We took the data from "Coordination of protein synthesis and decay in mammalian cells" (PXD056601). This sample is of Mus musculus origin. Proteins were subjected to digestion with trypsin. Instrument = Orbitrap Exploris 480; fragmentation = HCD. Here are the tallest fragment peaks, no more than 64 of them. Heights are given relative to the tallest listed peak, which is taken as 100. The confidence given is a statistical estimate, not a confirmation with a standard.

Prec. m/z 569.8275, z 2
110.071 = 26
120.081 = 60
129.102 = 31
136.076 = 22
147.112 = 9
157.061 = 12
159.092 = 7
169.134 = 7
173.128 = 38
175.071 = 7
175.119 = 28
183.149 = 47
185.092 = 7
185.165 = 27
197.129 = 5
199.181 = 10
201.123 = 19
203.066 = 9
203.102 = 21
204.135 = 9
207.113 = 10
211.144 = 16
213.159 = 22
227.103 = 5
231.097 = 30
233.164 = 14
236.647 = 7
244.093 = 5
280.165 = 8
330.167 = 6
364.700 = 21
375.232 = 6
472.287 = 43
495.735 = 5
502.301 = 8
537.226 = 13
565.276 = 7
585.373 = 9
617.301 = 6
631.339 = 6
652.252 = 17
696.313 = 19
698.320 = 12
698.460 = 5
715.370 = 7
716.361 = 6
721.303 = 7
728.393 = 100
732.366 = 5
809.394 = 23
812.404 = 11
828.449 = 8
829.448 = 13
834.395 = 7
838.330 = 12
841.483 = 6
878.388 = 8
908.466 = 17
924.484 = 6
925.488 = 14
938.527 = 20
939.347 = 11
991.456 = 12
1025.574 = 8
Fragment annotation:
m/z 173.128: a2+
m/z 175.119: y1+
m/z 201.123: b2+
m/z 280.165: b3-H2O+
m/z 364.700: y6++
m/z 502.301: y4+
m/z 631.339: y5+
m/z 728.393: y6+
m/z 841.483: y7+
m/z 938.527: y8+
Best candidate: LSPIPEEVVR
Estimated probability: 0.99
Formula: C51H87N13O16
Error: +0.9 ppm
Share of listed intensity explained: 25%
Cleavages seen: 6 of 9
Taxon: Mus musculus
Observed mass: 1137.640 Da
Order not fixed by the main ion series: L1-S2, E7-V9
Probable co-eluting peptide: TEVLMENFR, charge 2, m/z 569.78; its peaks: b2+ 231.097, b3+ 330.167, y4+ 565.276, y5+ 696.313, y6+ 809.394, y7+ 908.466